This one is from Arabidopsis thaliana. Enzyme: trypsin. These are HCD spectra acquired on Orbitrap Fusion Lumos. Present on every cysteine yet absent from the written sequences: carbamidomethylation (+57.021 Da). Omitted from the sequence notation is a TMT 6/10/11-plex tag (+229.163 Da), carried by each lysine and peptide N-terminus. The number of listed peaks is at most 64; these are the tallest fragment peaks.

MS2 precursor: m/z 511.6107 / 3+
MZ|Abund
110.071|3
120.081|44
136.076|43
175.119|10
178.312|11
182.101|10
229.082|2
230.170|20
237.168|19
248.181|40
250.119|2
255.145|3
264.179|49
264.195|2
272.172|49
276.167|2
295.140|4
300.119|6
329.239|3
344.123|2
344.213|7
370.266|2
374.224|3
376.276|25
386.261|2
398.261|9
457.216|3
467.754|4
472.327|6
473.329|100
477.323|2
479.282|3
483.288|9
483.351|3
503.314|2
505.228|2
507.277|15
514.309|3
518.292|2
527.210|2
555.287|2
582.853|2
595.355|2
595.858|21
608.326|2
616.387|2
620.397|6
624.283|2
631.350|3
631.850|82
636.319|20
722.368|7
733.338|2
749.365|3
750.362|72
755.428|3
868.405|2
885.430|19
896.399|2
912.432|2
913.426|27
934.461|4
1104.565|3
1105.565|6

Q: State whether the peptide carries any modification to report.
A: No modification to report.

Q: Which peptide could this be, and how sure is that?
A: NYENYFPK
Chance of being right: 0.99
Not ruled out: n/a

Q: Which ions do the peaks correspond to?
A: imm(F) (120.081), imm(Y) (136.076), whole tag (230.170), y2^2 (237.168), b1 (344.213), y1 (376.276), y2 (473.329), a2 (479.282), b2 (507.277), a3 (608.326), y3 (620.397), b3 (636.319), a4 (722.368), b4-NH3 (733.338), b4 (750.362), a5 (885.430), b5-NH3 (896.399), b5 (913.426)

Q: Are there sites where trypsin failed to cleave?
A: Zero missed sites.